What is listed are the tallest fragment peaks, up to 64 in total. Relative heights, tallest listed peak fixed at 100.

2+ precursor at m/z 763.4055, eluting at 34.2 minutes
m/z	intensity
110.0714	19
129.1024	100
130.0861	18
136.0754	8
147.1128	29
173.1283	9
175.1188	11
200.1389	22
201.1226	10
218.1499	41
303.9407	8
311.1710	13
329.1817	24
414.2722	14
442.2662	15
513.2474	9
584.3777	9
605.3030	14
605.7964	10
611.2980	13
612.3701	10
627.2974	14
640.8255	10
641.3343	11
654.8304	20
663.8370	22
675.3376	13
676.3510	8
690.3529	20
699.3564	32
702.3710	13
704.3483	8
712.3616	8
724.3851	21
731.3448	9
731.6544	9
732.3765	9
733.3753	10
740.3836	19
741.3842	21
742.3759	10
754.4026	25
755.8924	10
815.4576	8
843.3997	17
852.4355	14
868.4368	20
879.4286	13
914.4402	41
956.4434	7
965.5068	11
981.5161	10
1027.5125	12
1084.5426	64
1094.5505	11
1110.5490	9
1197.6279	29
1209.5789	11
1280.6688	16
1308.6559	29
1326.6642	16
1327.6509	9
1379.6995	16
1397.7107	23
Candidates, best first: none found

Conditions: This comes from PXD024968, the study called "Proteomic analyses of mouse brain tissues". Material from Mus musculus was analysed. Cleavage enzyme: trypsin. Spectra were acquired by HCD fragmentation; the instrument was Q Exactive HF.